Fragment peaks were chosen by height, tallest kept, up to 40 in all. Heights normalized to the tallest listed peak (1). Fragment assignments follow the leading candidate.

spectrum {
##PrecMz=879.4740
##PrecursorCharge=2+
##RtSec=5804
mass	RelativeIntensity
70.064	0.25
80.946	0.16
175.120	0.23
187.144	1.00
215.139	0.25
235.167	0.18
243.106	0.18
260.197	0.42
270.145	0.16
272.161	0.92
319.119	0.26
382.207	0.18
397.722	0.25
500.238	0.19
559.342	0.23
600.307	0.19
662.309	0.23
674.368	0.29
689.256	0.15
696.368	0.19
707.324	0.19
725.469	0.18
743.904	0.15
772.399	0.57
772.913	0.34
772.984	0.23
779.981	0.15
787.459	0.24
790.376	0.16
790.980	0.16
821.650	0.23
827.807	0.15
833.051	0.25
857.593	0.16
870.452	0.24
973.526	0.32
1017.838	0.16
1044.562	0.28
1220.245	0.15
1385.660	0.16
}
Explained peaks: 187.144 a_2 | 215.139 b_2 | 243.106 internal GAGG | 260.197 y_2 | 272.161 b_3 | 382.207 b_5-H2O | 559.342 y_5 | 674.368 y_6 | 696.368 b_9-H2O | 743.904 y_15(2+) | 772.399 y_16(2+) | 787.459 y_7 | 870.452 precursor-H2O(2+) | 973.526 y_8 | 1044.562 y_9 | 1385.660 b_15
Best candidate: TIGAGGGSIAWLDGELLK (99%)
Elemental formula: C79H128N20O25 | Cleavages seen: 9 of 17 | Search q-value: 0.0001 | Protein match: Hydantoinase/oxoprolinase family protein (hyuA, I3R9W6) | Position in protein: 329-346 | Organism: Haloferax mediterranei | Order taken from the database: T1-I2, A4-I9, G14-E15, L17-K18

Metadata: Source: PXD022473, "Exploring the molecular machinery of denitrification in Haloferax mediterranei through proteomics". Source species: Haloferax mediterranei ATCC 33500. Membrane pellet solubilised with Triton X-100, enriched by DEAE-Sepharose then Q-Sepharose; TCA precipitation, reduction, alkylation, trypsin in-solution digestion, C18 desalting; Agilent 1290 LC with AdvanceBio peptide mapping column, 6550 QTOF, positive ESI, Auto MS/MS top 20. The sample: strain: R-4 (ATCC 33500); material: membrane fraction (detergent micelles); genotype: wild type; treatment: anaerobic with 50 mM nitrate (denitrifying); time: 6 days anaerobic incubation; medium: 20% salt water with 0.5% yeast extract; extract: Triton X-100 solubilised membrane proteins; method: reversed-phase peptide LC, positive ESI QTOF, Auto MS/MS. Peptides were produced with trypsin as the protease. Fragmentation = CID.